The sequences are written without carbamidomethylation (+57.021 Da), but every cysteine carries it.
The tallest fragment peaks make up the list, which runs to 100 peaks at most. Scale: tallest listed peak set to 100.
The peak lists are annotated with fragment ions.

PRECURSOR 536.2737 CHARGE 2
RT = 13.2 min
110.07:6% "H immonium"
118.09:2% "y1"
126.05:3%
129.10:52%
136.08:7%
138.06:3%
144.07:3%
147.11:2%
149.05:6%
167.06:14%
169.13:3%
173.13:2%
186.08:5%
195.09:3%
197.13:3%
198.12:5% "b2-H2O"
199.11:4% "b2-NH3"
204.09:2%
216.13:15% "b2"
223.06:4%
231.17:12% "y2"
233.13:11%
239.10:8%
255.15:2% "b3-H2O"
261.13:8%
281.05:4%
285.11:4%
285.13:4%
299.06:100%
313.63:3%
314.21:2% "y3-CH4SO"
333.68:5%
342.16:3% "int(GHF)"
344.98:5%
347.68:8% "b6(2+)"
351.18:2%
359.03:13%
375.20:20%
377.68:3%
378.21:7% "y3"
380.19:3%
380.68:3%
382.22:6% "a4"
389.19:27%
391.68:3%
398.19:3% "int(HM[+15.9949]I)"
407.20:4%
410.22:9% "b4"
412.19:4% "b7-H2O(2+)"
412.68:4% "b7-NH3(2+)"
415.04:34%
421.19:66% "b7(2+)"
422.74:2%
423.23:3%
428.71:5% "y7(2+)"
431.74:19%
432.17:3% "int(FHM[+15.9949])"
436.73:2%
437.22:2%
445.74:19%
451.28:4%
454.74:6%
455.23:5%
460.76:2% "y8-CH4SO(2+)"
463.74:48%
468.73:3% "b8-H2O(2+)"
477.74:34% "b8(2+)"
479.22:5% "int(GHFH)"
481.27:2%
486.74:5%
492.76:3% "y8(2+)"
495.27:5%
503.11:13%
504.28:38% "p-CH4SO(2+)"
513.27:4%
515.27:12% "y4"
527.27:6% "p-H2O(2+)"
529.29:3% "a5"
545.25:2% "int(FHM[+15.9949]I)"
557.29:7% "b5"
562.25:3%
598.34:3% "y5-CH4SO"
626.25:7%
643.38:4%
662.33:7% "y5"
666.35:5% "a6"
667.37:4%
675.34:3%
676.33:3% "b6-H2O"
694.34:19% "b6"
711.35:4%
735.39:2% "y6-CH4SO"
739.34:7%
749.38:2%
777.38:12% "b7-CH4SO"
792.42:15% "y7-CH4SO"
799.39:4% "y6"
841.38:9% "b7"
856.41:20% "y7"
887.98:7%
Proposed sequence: SKGHFHM[+15.9949]IV (99%)
Mods: oxidation on M7
Elemental formula: C48H74N14O12S
Monoisotopic mass: 1070.5331 Da
Mass error: -0.3 ppm
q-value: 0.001
From protein: Semenogelin-2 (SEMG2, Q02383)
Peptide ends: one end was not made by the enzyme
Residues whose order the peaks leave open: none

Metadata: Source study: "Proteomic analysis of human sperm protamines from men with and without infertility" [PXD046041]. Sample origin: Homo sapiens. Experimental condition: material: sperm; extract: acid-extracted protamines, gel bands of protamine 1 and 2. The digest was prepared with trypsin. Mass spectrometer used: Orbitrap Fusion Lumos.